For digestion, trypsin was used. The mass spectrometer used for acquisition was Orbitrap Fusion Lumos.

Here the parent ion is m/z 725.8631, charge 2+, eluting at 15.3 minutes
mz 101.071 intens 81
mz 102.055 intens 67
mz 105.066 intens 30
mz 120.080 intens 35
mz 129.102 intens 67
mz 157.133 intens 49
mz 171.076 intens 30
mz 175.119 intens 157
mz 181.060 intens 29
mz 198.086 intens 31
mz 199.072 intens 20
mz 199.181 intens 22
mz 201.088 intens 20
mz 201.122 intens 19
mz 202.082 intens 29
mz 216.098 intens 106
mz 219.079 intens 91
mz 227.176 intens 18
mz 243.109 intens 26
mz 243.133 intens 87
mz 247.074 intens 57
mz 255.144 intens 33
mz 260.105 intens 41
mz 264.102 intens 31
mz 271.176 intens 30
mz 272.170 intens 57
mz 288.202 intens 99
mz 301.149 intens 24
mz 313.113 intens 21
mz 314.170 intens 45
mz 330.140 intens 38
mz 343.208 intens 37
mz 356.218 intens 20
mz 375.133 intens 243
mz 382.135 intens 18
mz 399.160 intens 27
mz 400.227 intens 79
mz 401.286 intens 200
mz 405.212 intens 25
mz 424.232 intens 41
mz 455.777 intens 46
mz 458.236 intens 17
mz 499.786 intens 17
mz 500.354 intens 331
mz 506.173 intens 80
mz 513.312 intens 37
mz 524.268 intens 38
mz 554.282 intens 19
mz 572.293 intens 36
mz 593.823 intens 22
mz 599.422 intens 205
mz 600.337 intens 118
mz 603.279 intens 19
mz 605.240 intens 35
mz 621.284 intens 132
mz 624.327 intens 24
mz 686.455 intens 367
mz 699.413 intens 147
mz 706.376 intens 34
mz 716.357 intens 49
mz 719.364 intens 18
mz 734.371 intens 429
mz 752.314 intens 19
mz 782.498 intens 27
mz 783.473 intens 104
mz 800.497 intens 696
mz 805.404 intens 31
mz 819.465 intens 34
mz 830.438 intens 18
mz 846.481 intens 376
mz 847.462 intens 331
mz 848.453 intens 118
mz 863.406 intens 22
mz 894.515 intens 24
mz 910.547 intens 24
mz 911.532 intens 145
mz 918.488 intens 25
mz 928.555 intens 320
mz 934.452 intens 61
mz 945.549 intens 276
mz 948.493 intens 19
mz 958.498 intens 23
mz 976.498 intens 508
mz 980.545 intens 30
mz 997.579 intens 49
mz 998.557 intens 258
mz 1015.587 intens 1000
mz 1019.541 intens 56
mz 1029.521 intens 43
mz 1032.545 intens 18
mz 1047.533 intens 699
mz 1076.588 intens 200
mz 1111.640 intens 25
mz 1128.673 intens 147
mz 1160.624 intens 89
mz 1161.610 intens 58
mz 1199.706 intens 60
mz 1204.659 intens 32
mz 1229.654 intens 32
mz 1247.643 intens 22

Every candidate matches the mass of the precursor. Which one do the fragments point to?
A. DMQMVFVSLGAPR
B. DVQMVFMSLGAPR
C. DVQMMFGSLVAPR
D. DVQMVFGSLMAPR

DMQMVFVSLGAPR, option A. Matches among the b and y ions: 15 for A, 6 for B, 7 for C and 3 for D.

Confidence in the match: 99%
Peak identities:
immonium Q: 101.071
immonium F: 120.080
y1: 175.119
a2: 219.079
b2: 247.074
y2-NH3: 255.144
y2: 272.170
y3: 343.208
b3: 375.133
y4: 400.227
b4: 506.173
y5: 513.312
y11-H2O++: 593.823
b5: 605.240
y7: 699.413
b6: 752.314
y8: 846.481
y9: 945.549
y10: 1076.588
y11: 1204.659